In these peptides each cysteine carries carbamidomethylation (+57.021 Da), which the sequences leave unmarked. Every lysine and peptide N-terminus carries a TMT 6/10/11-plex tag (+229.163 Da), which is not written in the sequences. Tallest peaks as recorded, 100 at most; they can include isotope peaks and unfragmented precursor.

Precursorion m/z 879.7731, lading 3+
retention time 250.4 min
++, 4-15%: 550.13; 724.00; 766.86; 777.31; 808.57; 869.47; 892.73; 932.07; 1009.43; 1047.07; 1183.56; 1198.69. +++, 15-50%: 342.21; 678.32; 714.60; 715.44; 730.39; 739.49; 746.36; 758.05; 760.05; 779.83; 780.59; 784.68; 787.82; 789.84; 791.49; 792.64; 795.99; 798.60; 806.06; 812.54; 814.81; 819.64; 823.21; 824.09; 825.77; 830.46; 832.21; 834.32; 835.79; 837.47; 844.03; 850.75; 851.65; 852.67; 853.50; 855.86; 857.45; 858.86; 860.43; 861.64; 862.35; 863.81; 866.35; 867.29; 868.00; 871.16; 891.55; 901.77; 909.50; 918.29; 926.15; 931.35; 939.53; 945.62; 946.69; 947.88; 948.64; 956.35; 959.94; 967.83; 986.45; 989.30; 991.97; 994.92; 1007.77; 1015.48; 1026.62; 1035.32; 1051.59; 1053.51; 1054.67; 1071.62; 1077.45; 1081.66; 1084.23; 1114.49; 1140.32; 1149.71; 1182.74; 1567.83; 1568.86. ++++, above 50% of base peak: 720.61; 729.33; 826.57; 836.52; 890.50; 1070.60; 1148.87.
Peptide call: YVWLVYEQEQPLNCDEPIL (high)
Molecular formula: C119[13C]4H182N25[15N]O36S
Monoisotopic mass: 2636.3035 Da
Explained intensity: 30%
From protein: Phosphatidylethanolamine-binding protein 1 (Pebp1, P31044)
Protein's organism: Rattus norvegicus
Precursor neutral mass: 2636.297 Da
Order taken from the database: Y1-W3, Q8-E9, P11-L12, P17-L19
Interpreted peaks:
ion	m/z
y3	342.21
b3	678.32
b9++	720.61
y6	746.36
b10++	784.68
b4	791.49
y7	860.43
b5	890.50
b5 13C	891.55
b13++	946.69
b14++	1026.62
b6	1053.51
b6 13C	1054.67
y9	1070.60
y9 13C	1071.62
b15++	1084.23
b16++	1148.87
b7	1182.74
b7 13C	1183.56
y10	1198.69
b10	1567.83
b10 13C	1568.86

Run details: The analysed material came from Rattus norvegicus. Sample conditions: strain: Han Wistar (RjHan:WI); time: 12 weeks on diet; diet: CDAA and CSAA animals mixed in one TMT plex. Digested with trypsin. Mass spectrometer Orbitrap Fusion Lumos, fragmentation CID. Fragments were measured at unit resolution, so match them within 0.5 m/z.